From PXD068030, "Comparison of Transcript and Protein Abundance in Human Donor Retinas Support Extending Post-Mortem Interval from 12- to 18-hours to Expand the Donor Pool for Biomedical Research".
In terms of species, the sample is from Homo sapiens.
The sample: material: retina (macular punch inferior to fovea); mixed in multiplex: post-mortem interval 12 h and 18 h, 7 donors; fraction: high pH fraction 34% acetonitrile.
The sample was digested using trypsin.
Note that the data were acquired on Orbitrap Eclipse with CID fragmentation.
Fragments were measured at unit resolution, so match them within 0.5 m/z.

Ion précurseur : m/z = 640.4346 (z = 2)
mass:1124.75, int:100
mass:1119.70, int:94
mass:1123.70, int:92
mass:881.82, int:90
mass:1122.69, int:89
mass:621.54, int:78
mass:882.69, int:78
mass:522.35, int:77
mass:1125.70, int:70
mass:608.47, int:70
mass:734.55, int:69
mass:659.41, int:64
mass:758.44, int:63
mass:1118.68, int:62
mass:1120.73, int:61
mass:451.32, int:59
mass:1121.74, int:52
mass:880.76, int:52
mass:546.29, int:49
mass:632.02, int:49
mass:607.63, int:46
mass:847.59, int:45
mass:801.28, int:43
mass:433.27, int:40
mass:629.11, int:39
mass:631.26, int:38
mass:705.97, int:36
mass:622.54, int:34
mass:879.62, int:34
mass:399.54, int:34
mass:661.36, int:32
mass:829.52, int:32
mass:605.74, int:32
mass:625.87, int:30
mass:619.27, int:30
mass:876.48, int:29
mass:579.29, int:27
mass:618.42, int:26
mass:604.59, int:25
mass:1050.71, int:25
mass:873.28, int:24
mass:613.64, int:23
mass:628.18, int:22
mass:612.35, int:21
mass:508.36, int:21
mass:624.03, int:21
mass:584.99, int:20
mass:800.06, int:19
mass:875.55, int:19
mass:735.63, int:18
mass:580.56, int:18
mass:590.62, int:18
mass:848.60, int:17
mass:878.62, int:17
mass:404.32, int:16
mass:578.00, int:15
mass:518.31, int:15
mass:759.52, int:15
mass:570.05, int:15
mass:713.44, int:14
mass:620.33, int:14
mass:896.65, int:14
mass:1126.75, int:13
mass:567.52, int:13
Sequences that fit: {"(tmtpro)-AGILIGK(tmtpro)": "uncertain, 40%", "(tmtpro)-AGLIIGK(tmtpro)": "uncertain, 40%", "(tmtpro)-AGLLLGK(tmtpro)": "outside chance, 10%"}
Leucine and isoleucine cannot be told apart here.
Observed mass: 1278.855 Da
Explained peaks (top candidate): 451.32 is y1; 508.36 is y2; 621.54 is y3; 734.55 is y4; 847.59 is y5; 433.27 is b2; 546.29 is b3; 659.41 is b4; 829.52 is b6; 518.31 is a3; 631.26 is precursor-H2O^2; 622.54 is y3+i; 735.63 is y4+i; 848.60 is y5+i